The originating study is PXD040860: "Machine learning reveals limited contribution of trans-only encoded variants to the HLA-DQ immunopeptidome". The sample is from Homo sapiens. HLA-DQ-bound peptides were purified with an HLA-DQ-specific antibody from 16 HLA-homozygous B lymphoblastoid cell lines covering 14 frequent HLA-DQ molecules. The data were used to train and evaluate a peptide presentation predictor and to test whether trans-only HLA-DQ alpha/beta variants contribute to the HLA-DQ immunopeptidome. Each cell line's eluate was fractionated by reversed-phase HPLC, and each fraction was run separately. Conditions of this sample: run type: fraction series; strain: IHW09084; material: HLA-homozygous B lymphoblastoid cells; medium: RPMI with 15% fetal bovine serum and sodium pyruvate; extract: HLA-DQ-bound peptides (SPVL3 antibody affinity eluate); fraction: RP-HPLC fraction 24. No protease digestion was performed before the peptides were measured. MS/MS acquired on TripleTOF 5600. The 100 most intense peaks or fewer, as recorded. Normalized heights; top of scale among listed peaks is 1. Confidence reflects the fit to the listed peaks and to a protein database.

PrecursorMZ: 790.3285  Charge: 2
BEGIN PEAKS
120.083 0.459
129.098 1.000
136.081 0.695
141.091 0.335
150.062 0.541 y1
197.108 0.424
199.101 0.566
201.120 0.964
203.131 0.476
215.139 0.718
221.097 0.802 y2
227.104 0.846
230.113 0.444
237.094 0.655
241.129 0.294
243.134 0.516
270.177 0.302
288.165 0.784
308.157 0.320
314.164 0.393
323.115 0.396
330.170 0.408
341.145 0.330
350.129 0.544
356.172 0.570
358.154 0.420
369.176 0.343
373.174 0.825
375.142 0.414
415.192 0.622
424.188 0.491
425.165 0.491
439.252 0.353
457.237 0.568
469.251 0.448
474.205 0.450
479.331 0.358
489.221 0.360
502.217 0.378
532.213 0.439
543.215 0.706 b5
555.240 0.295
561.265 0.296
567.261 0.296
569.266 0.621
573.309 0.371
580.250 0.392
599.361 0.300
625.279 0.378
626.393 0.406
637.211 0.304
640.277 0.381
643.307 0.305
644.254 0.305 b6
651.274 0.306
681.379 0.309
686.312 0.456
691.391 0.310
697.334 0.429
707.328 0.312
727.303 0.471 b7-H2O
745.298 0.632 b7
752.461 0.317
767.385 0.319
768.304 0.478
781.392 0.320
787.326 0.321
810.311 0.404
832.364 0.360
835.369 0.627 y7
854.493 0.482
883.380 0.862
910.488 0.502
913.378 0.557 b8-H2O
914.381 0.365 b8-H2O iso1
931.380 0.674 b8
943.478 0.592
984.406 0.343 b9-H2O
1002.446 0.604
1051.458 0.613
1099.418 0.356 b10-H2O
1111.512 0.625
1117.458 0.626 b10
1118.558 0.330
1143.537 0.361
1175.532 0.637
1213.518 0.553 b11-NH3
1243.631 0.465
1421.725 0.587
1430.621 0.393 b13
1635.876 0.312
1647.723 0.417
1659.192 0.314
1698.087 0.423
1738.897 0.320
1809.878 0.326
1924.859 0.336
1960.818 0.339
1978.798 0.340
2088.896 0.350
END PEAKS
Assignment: SDPENTTWADIEAM
Estimated confidence: near certain
Mods: none | Elemental formula: C66H98N16O27S | Calculated mass: 1578.6508 Da | Precursor error: -5.3 ppm | Explained intensity: 17% | Measured neutral mass: 1578.642 Da | Residues the ladder does not order: S1-N5, A9-D10, I11-E12